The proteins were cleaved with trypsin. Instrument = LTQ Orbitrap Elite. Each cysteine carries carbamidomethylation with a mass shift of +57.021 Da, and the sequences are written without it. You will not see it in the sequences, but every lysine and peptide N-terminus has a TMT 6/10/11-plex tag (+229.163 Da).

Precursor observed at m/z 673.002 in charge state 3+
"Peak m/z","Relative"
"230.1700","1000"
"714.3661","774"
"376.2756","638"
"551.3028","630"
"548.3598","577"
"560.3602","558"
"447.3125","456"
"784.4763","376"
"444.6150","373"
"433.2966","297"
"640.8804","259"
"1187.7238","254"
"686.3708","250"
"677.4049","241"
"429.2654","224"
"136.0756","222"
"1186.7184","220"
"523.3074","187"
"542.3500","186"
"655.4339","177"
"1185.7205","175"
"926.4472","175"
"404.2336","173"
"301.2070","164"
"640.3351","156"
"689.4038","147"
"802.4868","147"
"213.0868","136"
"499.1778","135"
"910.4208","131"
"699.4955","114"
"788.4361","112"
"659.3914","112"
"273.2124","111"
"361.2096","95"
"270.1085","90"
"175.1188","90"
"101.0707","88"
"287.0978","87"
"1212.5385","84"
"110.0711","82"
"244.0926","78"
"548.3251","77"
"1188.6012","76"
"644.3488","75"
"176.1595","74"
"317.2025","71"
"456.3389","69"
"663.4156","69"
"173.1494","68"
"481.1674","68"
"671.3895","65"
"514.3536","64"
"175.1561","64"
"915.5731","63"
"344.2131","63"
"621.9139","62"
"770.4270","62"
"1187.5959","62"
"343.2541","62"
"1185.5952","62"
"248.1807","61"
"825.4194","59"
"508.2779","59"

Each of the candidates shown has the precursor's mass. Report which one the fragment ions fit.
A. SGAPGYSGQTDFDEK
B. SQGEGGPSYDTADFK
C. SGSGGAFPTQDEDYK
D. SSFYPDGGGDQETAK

D, peptide SSFYPDGGGDQETAK. Matched b and y ions by option: 2 for A, 2 for B, 2 for C and 10 for D.

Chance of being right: 99%
Annotation: 376.2756 -> y1, 447.3125 -> y2, 548.3598 -> y3, 677.4049 -> y4, 317.2025 -> b1, 404.2336 -> b2, 551.3028 -> b3, 714.3661 -> b4, 926.4472 -> b6, 1212.5385 -> b10, 659.3914 -> y4-H2O, 788.4361 -> y5-NH3, 523.3074 -> a3, 686.3708 -> a4, 270.1085 -> int(PDG), 287.0978 -> int(DGGG), 499.1778 -> int(PDGGGD), 101.0707 -> imm. Q, 136.0756 -> imm. Y, 230.1700 -> intact tag